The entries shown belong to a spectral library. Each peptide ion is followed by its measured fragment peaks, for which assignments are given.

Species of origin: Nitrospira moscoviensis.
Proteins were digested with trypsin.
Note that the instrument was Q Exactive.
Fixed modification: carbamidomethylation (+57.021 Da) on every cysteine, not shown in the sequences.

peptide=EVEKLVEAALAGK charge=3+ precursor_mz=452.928
peak 97.065 / 89
peak 102.055 / 454 "a1"
peak 117.591 / 83
peak 119.049 / 125
peak 120.080 / 254
peak 129.102 / 999 "y1-H2O"
peak 130.064 / 211
peak 130.086 / 84 "y1-NH3"
peak 131.926 / 94
peak 136.076 / 171
peak 147.112 / 282 "y1"
peak 159.079 / 85
peak 159.091 / 410
peak 170.059 / 137
peak 175.118 / 263
peak 181.222 / 82
peak 183.112 / 314
peak 184.714 / 75
peak 185.128 / 95
peak 186.124 / 110 "y2-H2O"
peak 201.123 / 250 "a2"
peak 202.086 / 81
peak 204.133 / 432 "y2"
peak 232.595 / 83
peak 240.133 / 220
peak 253.094 / 84
peak 256.162 / 93 "int(AAL)"
peak 258.143 / 101 "y3-NH3"
peak 272.122 / 112 "int(EAA)"
peak 275.169 / 501 "y3"
peak 285.084 / 98
peak 294.936 / 99
peak 309.091 / 82
peak 353.215 / 86
peak 372.691 / 147
peak 388.252 / 364 "y4"
peak 417.244 / 151
peak 425.191 / 87
peak 447.772 / 90
peak 459.291 / 194 "y5"
peak 470.372 / 100
peak 478.346 / 79
peak 498.888 / 95
peak 507.059 / 87
peak 530.324 / 204 "y6"
peak 563.314 / 174
peak 581.323 / 264 "b5-H2O"
peak 603.323 / 114
peak 631.896 / 86
peak 641.359 / 103 "y7-H2O"
peak 659.365 / 173 "y7"
peak 836.290 / 101
peak 943.270 / 89
peak 1231.105 / 99
ID confidence: 99%